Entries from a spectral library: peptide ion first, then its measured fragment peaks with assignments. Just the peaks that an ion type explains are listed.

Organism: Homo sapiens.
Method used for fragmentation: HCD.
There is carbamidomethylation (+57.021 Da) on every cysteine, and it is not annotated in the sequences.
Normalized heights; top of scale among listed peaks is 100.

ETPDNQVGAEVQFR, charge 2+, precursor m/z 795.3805
Mz 120.081 Int 5 (Imm-F)
Mz 175.119 Int 6 (y1)
Mz 203.102 Int 4 (a2)
Mz 213.086 Int 19 (b2-18)
Mz 231.096 Int 4 (b2)
Mz 322.186 Int 8 (y2)
Mz 327.129 Int 15 (internal PDN)
Mz 450.245 Int 11 (y3)
Mz 455.188 Int 20 (internal PDNQ)
Mz 539.206 Int 4 (b5-18)
Mz 549.313 Int 13 (y4)
Mz 554.256 Int 12 (internal PDNQV)
Mz 574.296 Int 6 (y10^2+)
Mz 667.265 Int 9 (b6-18)
Mz 668.257 Int 6 (b6-17)
Mz 671.328 Int 3 (y12-18^2+)
Mz 671.823 Int 12 (y12-17^2+)
Mz 678.356 Int 13 (y5)
Mz 680.335 Int 42 (y12^2+)
Mz 806.414 Int 100 (y7)
Mz 905.484 Int 42 (y8)
Mz 1016.518 Int 3 (y9-17)
Mz 1033.543 Int 12 (y9)
Mz 1147.584 Int 8 (y10)
Mz 1262.611 Int 6 (y11)
Mz 1359.662 Int 11 (y12)
Conf.: very high